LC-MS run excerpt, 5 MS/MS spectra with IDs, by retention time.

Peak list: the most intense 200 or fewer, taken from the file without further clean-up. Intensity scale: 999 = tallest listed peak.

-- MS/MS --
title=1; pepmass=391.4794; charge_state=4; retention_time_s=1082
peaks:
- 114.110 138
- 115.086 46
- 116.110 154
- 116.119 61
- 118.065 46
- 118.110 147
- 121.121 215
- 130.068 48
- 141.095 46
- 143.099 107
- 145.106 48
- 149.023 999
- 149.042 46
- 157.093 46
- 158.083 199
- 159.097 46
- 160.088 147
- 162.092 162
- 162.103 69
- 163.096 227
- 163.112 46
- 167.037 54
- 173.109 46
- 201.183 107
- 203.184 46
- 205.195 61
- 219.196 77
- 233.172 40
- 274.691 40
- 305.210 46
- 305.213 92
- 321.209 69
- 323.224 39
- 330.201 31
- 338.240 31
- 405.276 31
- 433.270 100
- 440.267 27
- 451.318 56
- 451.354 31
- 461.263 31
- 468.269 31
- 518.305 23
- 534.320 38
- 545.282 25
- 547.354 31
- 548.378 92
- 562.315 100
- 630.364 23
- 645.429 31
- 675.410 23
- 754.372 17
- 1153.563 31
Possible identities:
- [+304.2054]-QELNEPPK[+304.2054]	90%
PTMs: an iTRAQ 8-plex tag on the N-terminus and an iTRAQ 8-plex tag on K8; Matched intensity: 30%; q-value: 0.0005; Observed mass: 1561.888 Da
Interpreted peaks: 114.110 (reporter); 116.110 (reporter); 116.119 (reporter); 118.110 (reporter); 121.121 (reporter); 274.691 (y2²⁺); 305.213 (intact tag); 323.224 (y3²⁺); 405.276 (a1); 433.270 (b1); 451.318 (y1); 534.320 (a2); 545.282 (b2-NH3); 548.378 (y2); 562.315 (b2); 645.429 (y3); 675.410 (b3)

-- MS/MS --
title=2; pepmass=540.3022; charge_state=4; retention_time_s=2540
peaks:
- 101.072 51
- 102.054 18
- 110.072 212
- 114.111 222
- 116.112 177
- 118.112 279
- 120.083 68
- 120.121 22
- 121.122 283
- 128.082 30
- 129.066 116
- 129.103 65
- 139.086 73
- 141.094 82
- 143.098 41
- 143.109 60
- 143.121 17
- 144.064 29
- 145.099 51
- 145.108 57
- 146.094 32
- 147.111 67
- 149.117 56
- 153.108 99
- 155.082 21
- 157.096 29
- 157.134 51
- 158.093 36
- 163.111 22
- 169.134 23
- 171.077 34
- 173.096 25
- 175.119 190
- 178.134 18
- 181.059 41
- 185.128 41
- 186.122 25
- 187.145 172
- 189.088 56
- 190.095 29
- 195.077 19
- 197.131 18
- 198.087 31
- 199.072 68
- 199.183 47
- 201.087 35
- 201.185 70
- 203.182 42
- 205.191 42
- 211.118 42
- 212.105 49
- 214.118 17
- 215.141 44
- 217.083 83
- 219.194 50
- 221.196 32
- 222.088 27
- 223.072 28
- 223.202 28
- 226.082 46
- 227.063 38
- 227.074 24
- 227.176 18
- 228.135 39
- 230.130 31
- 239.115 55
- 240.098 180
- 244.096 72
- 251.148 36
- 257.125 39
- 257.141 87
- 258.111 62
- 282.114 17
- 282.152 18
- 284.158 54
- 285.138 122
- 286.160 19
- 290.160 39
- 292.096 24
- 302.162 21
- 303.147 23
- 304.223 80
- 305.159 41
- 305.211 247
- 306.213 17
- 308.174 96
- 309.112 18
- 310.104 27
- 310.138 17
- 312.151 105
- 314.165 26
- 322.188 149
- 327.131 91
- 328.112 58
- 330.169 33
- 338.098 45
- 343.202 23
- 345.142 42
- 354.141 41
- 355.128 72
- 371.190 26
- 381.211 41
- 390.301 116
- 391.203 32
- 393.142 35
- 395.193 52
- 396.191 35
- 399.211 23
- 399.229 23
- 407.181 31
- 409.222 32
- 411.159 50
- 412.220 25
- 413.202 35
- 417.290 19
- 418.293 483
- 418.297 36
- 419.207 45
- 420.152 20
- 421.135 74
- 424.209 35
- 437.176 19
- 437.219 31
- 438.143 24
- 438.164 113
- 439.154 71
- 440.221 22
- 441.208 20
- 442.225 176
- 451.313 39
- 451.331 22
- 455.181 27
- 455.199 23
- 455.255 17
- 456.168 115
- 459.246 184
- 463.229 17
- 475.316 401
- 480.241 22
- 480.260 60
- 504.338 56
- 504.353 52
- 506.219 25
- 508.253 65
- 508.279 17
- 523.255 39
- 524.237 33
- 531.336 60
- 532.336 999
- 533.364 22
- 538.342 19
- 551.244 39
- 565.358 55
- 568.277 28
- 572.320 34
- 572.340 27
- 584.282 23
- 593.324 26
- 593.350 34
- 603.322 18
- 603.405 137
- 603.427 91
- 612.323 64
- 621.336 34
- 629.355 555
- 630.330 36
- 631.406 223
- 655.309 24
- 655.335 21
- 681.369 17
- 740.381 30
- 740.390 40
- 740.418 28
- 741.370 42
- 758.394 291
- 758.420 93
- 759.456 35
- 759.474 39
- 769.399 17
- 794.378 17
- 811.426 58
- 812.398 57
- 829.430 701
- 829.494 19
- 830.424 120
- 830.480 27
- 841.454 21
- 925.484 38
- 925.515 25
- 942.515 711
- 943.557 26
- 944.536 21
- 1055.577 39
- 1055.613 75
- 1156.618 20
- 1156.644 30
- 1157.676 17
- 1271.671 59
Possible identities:
- [+304.2054]-IGGVQQDTILAEGLHFR	99%
PTMs: an iTRAQ 8-plex tag on the N-terminus; Matched intensity: 57%; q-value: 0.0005; Observed mass: 2157.180 Da
Interpreted peaks: 101.072 (Imm-Q); 102.054 (Imm-E); 110.072 (Imm-H); 114.111 (reporter); 116.112 (reporter); 118.112 (reporter); 120.121 (reporter); 121.122 (reporter); 129.103 (int GV-CO); 157.096 (int GV); 157.134 (int LA-CO); 158.093 (y1-NH3); 175.119 (y1); 185.128 (int LA); 187.145 (int TI-CO); 189.088 (int DT-CO); 199.072 (int DT-H2O); 201.087 (int AE); 214.118 (int GGV); 215.141 (int TI); 217.083 (int DT); 227.176 (int IL); 228.135 (int VQ); 230.130 (y3²⁺); 240.098 (int AEG-H2O); 251.148 (int LH); 257.125 (int QQ); 258.111 (int AEG); 305.159 (y2-NH3); 305.211 (intact tag); 306.213 (intact tag M+1); 308.174 (int GLH); 322.188 (y2); 327.131 (int QDT-H2O); 345.142 (int QDT); 371.190 (y6-NH3²⁺); 390.301 (a1); 418.297 (b1); 442.225 (y3-NH3); 459.246 (y3); 475.316 (b2); 504.338 (a3); 532.336 (b3); 612.323 (y5-NH3); 629.355 (y5); 631.406 (b4); 740.390 (y6-H2O); 741.370 (y6-NH3); 758.394 (y6); 759.474 (b5); 811.426 (y7-H2O); 812.398 (y7-NH3); 829.430 (y7); 925.484 (y8-NH3); 942.515 (y8); 1055.613 (y9); 1156.644 (y10); 1271.671 (y11)

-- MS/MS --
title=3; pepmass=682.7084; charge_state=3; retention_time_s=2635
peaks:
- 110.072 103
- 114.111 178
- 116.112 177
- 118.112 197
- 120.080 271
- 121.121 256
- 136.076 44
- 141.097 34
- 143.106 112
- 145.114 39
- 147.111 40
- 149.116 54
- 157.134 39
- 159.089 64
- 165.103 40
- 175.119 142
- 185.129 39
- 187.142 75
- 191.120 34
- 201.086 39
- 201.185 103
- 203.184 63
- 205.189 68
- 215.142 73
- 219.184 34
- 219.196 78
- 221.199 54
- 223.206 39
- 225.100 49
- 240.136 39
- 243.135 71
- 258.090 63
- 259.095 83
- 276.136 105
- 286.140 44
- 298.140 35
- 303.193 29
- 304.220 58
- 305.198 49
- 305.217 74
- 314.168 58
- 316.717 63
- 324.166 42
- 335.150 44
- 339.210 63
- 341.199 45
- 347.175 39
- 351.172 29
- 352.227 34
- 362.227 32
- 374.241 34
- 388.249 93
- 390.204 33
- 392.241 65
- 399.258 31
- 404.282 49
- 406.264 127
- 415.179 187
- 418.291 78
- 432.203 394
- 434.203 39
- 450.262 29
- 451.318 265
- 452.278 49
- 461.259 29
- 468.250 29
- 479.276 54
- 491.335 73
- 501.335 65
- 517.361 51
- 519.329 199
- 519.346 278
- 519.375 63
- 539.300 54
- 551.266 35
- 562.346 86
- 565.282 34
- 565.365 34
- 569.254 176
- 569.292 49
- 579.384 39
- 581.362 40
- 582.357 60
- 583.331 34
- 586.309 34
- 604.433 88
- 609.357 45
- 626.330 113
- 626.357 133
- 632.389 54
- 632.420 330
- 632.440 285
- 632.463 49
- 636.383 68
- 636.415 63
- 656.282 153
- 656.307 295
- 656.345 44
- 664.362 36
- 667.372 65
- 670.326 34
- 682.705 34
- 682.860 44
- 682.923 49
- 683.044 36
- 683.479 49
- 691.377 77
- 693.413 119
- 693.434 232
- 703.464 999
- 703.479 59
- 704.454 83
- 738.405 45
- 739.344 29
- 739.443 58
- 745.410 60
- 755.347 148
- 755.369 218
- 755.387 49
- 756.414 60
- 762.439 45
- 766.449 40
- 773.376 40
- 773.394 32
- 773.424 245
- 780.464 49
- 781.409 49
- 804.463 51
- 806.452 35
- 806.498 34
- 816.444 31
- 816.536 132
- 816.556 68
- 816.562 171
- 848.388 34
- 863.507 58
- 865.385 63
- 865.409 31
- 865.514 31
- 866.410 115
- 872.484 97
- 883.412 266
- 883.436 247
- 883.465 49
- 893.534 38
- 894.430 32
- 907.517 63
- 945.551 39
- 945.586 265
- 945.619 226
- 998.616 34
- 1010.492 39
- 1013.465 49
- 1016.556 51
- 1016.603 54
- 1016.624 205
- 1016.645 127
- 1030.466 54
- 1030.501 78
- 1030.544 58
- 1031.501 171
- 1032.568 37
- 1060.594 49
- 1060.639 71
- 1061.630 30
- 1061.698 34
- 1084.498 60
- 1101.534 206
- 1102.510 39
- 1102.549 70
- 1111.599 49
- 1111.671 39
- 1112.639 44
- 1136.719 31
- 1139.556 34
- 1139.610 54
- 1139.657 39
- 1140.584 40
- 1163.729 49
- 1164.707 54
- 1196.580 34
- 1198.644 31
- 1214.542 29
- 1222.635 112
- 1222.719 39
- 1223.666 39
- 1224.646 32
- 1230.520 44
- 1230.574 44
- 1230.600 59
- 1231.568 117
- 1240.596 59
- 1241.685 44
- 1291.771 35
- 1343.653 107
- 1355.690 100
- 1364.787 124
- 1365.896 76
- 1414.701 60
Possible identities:
- [+304.2054]-TLLALEAFQVSHPC[+57.0215]R	99%
PTMs: an iTRAQ 8-plex tag on the N-terminus and carbamidomethylation on C14; Matched intensity: 36%; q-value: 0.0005; Observed mass: 2045.103 Da
Interpreted peaks: 110.072 (Imm-H); 114.111 (reporter); 116.112 (reporter); 118.112 (reporter); 121.121 (reporter); 175.119 (y1); 314.168 (int ALE); 324.166 (int VSH); 335.150 (y2); 406.264 (b1); 415.179 (y3-NH3); 432.203 (y3); 501.335 (b2-H2O); 519.346 (b2); 551.266 (y9²⁺); 569.254 (y4); 604.433 (a3); 632.420 (b3); 656.282 (y5); 682.705 (prec³⁺); 683.044 (prec³⁺ M+1); 703.464 (b4); 755.369 (y6); 755.387 (y13-H2O²⁺); 816.556 (b5); 865.409 (y7-H2O); 866.410 (y7-NH3); 883.412 (y7); 945.586 (b6); 998.616 (b7-H2O); 1013.465 (y8-NH3); 1016.624 (b7); 1030.501 (y8); 1084.498 (y9-NH3); 1101.534 (y9); 1230.574 (y10); 1291.771 (b9); 1343.653 (y11); 1414.701 (y12)

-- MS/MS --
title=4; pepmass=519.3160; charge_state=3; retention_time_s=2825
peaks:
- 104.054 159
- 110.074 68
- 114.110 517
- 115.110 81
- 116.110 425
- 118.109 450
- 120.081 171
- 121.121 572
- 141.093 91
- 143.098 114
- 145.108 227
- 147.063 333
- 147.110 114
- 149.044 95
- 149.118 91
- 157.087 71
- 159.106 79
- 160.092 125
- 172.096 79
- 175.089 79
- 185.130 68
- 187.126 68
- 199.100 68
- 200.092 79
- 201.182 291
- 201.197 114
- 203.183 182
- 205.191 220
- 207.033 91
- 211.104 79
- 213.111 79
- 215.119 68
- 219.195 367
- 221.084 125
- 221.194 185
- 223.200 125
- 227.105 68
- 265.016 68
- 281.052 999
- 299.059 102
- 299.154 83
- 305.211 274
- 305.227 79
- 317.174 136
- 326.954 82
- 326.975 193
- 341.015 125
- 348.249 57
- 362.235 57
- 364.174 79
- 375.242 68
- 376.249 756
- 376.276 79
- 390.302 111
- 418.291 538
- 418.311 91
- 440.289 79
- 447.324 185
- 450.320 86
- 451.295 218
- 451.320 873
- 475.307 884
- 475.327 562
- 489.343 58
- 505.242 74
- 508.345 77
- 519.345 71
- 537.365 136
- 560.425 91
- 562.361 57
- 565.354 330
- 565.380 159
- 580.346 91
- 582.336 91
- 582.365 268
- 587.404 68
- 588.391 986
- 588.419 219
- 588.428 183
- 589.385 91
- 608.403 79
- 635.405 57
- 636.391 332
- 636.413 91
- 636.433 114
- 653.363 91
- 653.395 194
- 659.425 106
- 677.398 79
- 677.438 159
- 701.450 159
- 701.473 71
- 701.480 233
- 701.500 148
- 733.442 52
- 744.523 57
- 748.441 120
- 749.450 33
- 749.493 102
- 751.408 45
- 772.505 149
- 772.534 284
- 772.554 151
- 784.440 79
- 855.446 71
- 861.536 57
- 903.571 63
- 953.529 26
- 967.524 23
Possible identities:
- [+304.2054]-AVLLAMAMK[+304.2054]	99%
PTMs: an iTRAQ 8-plex tag on the N-terminus and an iTRAQ 8-plex tag on K9; Matched intensity: 35%; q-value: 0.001; Observed mass: 1554.926 Da
Interpreted peaks: 104.054 (Imm-M); 114.110 (reporter); 115.110 (reporter); 116.110 (reporter); 118.109 (reporter); 121.121 (reporter); 348.249 (a1); 376.249 (b1); 447.324 (a2); 451.320 (y1); 475.327 (b2); 582.336 (y8-NH3²⁺); 582.365 (y2); 588.391 (b3); 653.395 (y3); 701.480 (b4); 772.534 (b5); 784.440 (y4); 903.571 (b6)

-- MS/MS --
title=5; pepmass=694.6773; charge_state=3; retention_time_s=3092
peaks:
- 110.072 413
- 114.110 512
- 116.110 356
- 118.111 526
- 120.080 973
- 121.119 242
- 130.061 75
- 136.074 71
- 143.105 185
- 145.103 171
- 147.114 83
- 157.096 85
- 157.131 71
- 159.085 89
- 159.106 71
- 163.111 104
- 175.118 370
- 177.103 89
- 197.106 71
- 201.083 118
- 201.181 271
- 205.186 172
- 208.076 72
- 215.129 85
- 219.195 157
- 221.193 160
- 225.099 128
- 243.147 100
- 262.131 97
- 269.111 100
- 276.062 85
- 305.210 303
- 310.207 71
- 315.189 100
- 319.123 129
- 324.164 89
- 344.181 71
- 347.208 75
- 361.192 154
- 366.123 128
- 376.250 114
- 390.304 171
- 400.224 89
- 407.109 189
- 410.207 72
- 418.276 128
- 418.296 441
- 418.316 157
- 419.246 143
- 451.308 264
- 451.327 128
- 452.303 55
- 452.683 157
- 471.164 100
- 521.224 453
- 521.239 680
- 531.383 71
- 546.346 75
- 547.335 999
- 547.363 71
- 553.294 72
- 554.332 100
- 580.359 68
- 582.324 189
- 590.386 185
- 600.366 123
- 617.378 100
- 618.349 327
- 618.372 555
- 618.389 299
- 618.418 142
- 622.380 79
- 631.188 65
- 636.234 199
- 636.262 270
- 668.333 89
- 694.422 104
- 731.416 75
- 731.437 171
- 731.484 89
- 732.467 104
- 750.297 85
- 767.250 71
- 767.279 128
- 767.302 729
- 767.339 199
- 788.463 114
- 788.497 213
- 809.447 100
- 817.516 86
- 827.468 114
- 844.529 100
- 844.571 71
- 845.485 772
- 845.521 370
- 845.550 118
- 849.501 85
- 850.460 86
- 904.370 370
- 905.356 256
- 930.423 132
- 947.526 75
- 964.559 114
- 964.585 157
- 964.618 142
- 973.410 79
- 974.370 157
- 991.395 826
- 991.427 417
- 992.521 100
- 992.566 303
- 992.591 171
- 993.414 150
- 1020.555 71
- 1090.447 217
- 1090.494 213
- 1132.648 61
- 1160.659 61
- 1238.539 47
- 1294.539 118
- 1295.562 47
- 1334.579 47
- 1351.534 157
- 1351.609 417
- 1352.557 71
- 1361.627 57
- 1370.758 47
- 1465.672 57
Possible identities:
- [+304.2054]-IEALGGFVSHMDC[+57.0215]WR	99%
PTMs: an iTRAQ 8-plex tag on the N-terminus and carbamidomethylation on C13; Matched intensity: 43%; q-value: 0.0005; Observed mass: 2081.010 Da
Interpreted peaks: 110.072 (Imm-H); 114.110 (reporter); 116.110 (reporter); 118.111 (reporter); 121.119 (reporter); 175.118 (y1); 305.210 (intact tag); 324.164 (int VSH); 361.192 (y2); 390.304 (a1); 418.296 (b1); 452.683 (y6²⁺); 471.164 (int SHMD); 521.224 (y3); 547.335 (b2); 590.386 (a3); 600.366 (b3-H2O); 618.372 (b3); 636.262 (y4); 767.302 (y5); 788.497 (b5); 845.485 (b6); 904.370 (y6); 974.370 (y7-NH3); 991.395 (y7); 992.566 (b7); 1090.447 (y8); 1160.659 (b9-H2O); 1294.539 (y10)

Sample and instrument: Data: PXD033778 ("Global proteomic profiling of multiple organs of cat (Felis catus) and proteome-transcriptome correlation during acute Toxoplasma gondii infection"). The sample under study is from Felis catus. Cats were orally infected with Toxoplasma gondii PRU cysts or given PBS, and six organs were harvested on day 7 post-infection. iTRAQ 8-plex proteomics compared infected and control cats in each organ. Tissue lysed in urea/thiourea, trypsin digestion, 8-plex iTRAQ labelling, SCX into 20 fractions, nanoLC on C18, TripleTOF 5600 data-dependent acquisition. Sample conditions: time: 7 days post-infection. The enzyme used for digestion was trypsin. Measured on TripleTOF 5600.